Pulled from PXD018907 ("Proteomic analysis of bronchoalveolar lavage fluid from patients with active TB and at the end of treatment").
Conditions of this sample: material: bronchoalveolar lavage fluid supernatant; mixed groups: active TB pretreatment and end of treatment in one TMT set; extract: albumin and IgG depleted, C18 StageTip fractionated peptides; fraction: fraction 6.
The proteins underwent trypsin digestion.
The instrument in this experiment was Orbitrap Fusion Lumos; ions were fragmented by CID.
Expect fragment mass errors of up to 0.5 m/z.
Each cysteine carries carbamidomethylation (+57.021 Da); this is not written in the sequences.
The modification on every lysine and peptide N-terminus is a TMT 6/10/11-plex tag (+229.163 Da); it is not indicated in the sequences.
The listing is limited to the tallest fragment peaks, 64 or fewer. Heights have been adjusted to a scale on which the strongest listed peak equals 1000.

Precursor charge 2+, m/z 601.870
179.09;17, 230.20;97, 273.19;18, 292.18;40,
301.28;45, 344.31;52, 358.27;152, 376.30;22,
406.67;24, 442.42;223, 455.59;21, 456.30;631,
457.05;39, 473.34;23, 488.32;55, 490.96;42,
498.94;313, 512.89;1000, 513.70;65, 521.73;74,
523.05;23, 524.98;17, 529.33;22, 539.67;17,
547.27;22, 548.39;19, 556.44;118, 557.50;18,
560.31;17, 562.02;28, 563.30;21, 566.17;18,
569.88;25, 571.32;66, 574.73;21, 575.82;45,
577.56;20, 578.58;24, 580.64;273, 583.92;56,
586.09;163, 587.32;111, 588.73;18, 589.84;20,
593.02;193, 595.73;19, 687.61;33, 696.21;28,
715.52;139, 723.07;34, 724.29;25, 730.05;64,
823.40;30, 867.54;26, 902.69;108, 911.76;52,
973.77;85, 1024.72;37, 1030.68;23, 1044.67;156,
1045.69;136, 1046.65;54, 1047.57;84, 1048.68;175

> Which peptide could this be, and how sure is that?
AGKPVIC
Chance of being right: 0.98
Competing matches: none found

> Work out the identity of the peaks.
  179.09 y1
  292.18 y2
  301.28 b1
  358.27 b2
  456.30 b5^2+
  488.32 y4
  512.89 b6^2+
  593.02 precursor-H2O^2+
  687.61 a3
  715.52 b3
  902.69 y6
  911.76 b5
  1024.72 b6